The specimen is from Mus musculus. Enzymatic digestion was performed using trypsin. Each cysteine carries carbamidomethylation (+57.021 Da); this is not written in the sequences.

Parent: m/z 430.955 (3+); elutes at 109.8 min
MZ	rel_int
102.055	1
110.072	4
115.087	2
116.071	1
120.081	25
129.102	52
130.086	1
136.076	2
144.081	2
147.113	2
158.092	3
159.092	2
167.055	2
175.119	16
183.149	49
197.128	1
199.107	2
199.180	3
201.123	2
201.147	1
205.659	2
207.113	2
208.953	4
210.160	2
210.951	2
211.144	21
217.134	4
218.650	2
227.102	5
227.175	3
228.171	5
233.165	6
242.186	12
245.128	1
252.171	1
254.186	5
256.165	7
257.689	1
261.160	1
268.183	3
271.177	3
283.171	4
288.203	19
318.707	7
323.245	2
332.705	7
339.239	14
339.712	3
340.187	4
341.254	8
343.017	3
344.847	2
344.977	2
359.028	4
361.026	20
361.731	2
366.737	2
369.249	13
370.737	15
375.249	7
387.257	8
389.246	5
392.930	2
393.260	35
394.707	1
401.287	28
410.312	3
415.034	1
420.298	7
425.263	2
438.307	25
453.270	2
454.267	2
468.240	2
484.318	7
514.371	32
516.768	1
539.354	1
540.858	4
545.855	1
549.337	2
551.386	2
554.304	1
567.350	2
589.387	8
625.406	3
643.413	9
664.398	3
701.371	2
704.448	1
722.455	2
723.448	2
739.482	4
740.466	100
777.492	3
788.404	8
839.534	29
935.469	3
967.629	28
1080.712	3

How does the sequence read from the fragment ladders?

Converting the precursor at m/z 430.955 (3+) to neutral mass gives 1289.843 Da.

Series: y; read from: C-terminus; start: water plus a proton (19.018):
y1 175.119: +156.101 = R
y2 288.203: +113.084 = L/I
y3 401.287: +113.084 = L/I
y4 514.371: +113.084 = L/I
y5 643.413: +129.042 = maybe E
y6 740.466: +97.053 = P
y7 839.534: +99.068 = V
y8 967.629: +128.095 = K
y9 1080.712: +113.083 = L/I
Spacing between the final y ion and MH+: 210.14 = maybe L/I + P; order not shown

b ladder, read from the N-terminal end, beginning with a proton (1.007):
b2 211.144: +210.137 = maybe L/I + P; order not shown
b(n) 551.386: +340.242 = residues left unassigned
b(n) 777.492: +226.106 = maybe E + P; order not shown

So far the sequence reads <210.137>LKVP<129.042>LLLR, with masses in place of the unread parts. Any L could be I.

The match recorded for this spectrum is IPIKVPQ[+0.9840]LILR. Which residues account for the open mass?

210.137 Da is IP, whose residues add up to 210.137.
129.042 Da is Q[+0.9840], whose residues add up to 129.043.
Whole peptide: calculated 1289.843 Da, measured 1289.843.

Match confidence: firm
Fragment annotation:
158.092  y1-NH3
175.119  y1
183.149  a2
197.128  internal-VP
199.107  internal-PQ[+0.9840]-CO
199.180  internal-LI-CO
201.147  y3²⁺
211.144  b2
227.102  internal-PQ[+0.9840]
227.175  internal-LI
228.171  internal-KV
242.186  internal-IK
257.689  y4²⁺
271.177  y2-NH3
288.203  y2
339.239  internal-PIK
340.187  internal-PQ[+0.9840]L
341.254  internal-IKV
370.737  y6²⁺
389.246  b7²⁺
393.260  y10³⁺
401.287  y3
438.307  internal-PIKV
453.270  internal-PQ[+0.9840]LI
454.267  internal-KVPQ[+0.9840]
484.318  y8²⁺
514.371  y4
540.858  y9²⁺
551.386  b5
589.387  y10²⁺
643.413  y5
664.398  internal-PIKVPQ[+0.9840]
740.466  y6
777.492  b7
839.534  y7
967.629  y8
1080.712  y9